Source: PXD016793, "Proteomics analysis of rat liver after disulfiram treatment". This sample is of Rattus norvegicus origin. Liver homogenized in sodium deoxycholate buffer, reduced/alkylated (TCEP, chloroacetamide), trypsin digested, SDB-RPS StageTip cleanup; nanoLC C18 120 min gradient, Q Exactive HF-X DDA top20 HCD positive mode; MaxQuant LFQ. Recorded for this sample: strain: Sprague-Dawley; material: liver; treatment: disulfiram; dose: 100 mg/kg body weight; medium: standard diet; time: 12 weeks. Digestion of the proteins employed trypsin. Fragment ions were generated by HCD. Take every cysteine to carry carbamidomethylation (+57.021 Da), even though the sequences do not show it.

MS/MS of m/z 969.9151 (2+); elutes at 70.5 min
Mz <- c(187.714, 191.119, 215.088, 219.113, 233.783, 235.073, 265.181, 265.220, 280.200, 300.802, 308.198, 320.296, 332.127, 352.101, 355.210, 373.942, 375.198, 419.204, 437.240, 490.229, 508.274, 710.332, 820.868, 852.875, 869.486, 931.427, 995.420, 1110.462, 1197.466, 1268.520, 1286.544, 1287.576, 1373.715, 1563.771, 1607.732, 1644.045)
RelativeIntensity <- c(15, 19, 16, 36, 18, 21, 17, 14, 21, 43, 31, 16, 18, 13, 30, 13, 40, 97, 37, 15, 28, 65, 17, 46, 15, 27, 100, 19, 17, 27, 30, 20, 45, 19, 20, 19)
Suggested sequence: M(+15.99)SPPLEASDPYSNDPM(+15.99)R (0.90)
Error: +1.1 ppm; Cleavages seen: 7 of 16; Protein: Sulfite oxidase, mitochondrial (Suox, Q07116); Species: Rattus norvegicus
Matched peaks:
b2: 235.073
internal-PPL: 308.198
b3: 332.127
y3-CH4SO: 355.210
y3: 419.204
internal-PPLE: 437.240
internal-PPLEA: 508.274
y15++: 852.875
y8-CH4SO: 931.427
y8: 995.420
y9: 1110.462
y10: 1197.466
y11: 1268.520